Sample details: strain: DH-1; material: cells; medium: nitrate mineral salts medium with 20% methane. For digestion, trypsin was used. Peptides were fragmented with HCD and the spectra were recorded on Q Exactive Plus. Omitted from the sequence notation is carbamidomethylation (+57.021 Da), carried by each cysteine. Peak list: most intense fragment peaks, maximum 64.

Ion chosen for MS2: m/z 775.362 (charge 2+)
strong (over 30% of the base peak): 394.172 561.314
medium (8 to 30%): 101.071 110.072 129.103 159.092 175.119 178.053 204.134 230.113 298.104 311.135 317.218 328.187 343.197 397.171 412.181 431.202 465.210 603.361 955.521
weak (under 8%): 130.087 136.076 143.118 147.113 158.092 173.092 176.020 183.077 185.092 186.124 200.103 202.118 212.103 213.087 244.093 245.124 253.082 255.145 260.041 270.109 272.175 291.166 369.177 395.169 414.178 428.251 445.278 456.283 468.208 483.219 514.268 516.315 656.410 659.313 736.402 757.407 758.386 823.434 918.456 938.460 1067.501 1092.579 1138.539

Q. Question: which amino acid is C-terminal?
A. The residue is lysine (K).

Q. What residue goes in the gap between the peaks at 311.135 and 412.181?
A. The separation is 101.046, consistent with threonine (T) at residue mass 101.048.

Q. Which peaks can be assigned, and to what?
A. 147.113 is y1, 204.134 is y2, 317.218 is y3, 445.278 is y4, 516.315 is y5, 736.402 is y7, 823.434 is y8, 938.460 is y9, 1067.501 is y10, 1138.539 is y11, 183.077 is b2, 311.135 is b3, 412.181 is b4, 483.219 is b5, 129.103 is y1-18, 130.087 is y1-17, 186.124 is y2-18, 428.251 is y4-17, 394.172 is b4-18, 465.210 is b5-18, 101.071 is imm(Q), 136.076 is imm(Y)

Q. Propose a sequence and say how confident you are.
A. (pyro)-QAQTAEDSGYAQLGK
Confidence in the match: high, 99%
Alternatives: n/a

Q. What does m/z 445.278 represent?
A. The ion at m/z 445.278 is y4, corresponding to the last 4 residues (QLGK), charge 1+.

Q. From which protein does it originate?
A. Chemotaxis protein (A1356_13740, A0A291IJA2, Methylomonas koyamae), residues 287 to 301; number of other genes with the same peptide: 1.

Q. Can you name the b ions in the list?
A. b2, b3, b4 and b5.